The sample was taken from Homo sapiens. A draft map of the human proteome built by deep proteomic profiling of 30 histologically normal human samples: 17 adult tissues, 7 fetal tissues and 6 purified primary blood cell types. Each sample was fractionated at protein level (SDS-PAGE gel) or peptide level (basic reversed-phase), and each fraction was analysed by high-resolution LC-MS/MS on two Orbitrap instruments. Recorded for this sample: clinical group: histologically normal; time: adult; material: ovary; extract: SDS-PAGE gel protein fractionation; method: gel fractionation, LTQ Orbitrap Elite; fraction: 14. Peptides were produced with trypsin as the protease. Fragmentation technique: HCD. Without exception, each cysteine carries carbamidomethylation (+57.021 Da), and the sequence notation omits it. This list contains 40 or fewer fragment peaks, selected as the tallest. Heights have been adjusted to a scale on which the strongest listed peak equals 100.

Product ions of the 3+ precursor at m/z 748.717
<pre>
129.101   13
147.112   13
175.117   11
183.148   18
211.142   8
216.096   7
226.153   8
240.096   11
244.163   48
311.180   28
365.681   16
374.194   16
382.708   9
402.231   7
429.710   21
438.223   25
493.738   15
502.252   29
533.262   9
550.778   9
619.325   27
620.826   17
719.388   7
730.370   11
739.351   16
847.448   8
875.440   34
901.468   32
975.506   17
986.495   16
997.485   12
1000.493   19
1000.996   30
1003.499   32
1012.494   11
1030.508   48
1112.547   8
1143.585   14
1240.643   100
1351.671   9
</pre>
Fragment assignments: 147.112 = y1 +K, 244.163 = y2 +P, 901.468 = y8, 1030.508 = y9 +E, 1143.585 = y10 +I, 1240.643 = y11 +P, 620.826 = y11 2+, 311.180 = b3 +GPR, 619.325 = b6 +PPN, 374.194 = b7 2+ +Q, 875.440 = b8 +Q, 438.223 = b8 2+, 1003.499 = b9 +Q, 502.252 = b9 2+, 550.778 = b10 2+ +P, 1000.493 = b18 2+, 129.101 = y1-H2O, 226.153 = y2-H2O, 1012.494 = y9-H2O, 1351.671 = y12-NH3, 365.681 = b7-NH3 2+, 429.710 = b8-NH3 2+, 493.738 = b9-NH3 2+, 847.448 = a8, 975.506 = a9, 183.148 = internal-PI-CO, 211.142 = internal-PI, 1000.996 = b18 2+ isotope
Interpretation: GPRPPNQQQPIEGTDRVEPK isolated at M+1, probability 90%
Modified residues: none
Cleavages seen: 10 of 19
Neutral mass: 2243.129 Da (M+1 peak)
Residues whose order the peaks leave open: G1-R3, P4-N6, G13-E18